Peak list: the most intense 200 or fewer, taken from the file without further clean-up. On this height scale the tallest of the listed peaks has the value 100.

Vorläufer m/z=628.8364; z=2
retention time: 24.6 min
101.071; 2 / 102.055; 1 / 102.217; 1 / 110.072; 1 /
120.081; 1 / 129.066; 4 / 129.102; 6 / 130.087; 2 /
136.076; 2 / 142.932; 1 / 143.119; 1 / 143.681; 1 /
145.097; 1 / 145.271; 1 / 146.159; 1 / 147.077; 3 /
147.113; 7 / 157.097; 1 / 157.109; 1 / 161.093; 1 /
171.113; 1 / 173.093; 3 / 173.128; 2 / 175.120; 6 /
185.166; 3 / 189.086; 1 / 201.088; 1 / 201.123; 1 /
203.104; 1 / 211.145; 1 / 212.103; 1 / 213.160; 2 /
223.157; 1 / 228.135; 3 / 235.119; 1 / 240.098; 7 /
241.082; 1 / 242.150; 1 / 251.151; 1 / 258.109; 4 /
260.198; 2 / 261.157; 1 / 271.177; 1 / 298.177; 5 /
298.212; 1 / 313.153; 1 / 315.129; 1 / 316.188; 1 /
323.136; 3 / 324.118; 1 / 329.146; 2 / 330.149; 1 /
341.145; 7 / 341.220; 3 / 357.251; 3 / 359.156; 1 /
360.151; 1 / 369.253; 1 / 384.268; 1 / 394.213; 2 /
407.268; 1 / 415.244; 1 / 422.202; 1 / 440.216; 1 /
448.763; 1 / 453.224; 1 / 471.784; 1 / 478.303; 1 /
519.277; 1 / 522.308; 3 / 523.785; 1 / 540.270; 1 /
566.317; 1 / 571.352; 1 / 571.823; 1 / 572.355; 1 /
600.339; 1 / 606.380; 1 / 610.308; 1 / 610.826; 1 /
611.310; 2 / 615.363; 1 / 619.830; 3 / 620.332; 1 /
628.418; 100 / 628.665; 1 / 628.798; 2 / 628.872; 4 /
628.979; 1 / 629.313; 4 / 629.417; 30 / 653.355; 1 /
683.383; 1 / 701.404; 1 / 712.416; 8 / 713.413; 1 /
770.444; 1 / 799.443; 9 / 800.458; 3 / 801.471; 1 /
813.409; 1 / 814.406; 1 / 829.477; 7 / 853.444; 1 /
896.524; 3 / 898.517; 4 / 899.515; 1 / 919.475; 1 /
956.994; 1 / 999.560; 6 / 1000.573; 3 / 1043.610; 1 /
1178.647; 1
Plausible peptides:
1. EQTVSPHAFLK (99%)
Molecular formula: C57H89N15O17
Error: +1.7 ppm
Bonds covered: 9 of 10
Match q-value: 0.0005
Protein's organism: Psylliodes chrysocephalus
Marked peaks:
ion	m/z
y7	799.44
y6	712.42
b2-H2O	240.10
b3-H2O	341.15
y1	147.11
y9	999.56
y1-H2O	129.10
y8	898.52
b2	258.11
prec-H2O++	619.83
Imm-Q	101.07
y2	260.20
y1-NH3	130.09
y6 13C	713.41
y5	615.36
y4	478.30
prec-H2O++ 13C	620.33
a1	102.06
b2-NH3	241.08
Imm-F	120.08
b4-H2O	440.22
y3	407.27
Imm-H	110.07
y8 13C	899.52
internal PHAF	453.22
b3	359.16

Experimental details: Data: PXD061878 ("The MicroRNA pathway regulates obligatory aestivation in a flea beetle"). Organism: Psylliodes chrysocephalus. Recorded for this sample: material: whole body, adult females (pool of 4). The protein sample was treated with trypsin for digestion. Acquisition: HCD on Q Exactive.